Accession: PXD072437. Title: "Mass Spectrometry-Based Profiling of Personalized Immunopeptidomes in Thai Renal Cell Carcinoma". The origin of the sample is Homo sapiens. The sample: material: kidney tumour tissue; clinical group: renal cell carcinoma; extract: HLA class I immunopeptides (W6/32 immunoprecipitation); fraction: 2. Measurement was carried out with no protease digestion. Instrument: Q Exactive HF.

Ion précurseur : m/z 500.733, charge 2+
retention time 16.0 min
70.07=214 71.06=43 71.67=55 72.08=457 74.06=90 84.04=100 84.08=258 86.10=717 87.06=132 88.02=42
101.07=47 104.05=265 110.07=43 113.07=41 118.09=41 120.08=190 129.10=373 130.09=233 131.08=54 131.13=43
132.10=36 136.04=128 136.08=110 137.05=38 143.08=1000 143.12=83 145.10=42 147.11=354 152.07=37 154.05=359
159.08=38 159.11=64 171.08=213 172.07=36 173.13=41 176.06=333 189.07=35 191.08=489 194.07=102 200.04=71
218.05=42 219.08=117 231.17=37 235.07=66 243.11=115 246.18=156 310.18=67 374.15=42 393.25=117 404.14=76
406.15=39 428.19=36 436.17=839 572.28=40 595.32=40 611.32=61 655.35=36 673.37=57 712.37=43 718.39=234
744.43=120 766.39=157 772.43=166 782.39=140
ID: SMGNAM(+15.99)FVK
Confidence: more likely than not, 70%
Next best: SM(+15.99)GNAMFVK, less likely, 30%
Taxon: Homo sapiens
Peaks accounted for for the leading candidate: 191.08 a_2, 72.08 imm(V), 129.10 y_1-H2O, 147.11 y_1, 104.05 imm(M), 84.08 imm(K-NH3), 718.39 y_7-CH4SO, 130.09 y_1-NH3, 120.08 imm(F), 246.18 y_2, 782.39 y_7, 87.06 imm(N), 219.08 b_2, 393.25 y_3, 243.11 int. GNA, 611.32 y_5, 374.15 int. MGNA